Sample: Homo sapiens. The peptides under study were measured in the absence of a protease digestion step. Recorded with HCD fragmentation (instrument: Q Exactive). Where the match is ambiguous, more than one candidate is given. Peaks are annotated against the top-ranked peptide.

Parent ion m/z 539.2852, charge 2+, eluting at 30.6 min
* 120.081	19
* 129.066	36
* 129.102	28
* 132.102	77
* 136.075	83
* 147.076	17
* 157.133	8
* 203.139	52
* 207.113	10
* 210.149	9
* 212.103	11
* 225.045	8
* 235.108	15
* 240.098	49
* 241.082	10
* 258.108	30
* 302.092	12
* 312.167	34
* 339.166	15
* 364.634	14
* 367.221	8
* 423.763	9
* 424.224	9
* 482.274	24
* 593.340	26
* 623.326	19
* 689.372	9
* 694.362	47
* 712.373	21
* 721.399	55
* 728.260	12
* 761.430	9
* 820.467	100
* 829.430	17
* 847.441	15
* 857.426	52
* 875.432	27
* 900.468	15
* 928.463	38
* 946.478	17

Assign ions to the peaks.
{"y1": 132.102, "Imm-Y": 136.075, "y2": 203.139, "internal-AY-CO": 207.113, "internal-AY": 235.108, "b2-H2O": 240.098, "b2-NH3": 241.082, "b2": 258.108, "b5-H2O 2+": 312.167, "b3-H2O": 339.166, "y5": 593.340, "b5-H2O": 623.326, "b6-H2O": 694.362, "b6": 712.373, "y6": 721.399, "y7": 820.467, "a7": 847.441, "b7-H2O": 857.426, "b7": 875.432, "b8-H2O": 928.463, "b8": 946.478}

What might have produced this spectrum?
EQVQRAYAL, probability 0.99

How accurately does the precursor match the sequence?
Calculation gives m/z 539.2880, hence an error of -5.2 ppm.

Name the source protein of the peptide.
BTB/POZ domain-containing protein 7 (BTBD7, Q9P203), residues 668 to 676.

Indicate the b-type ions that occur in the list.
b2, b6, b7 and b8.

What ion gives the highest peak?
The peak at m/z 820.467 is the ion y7, which here means the last 7 residues (VQRAYAL), charge 1+.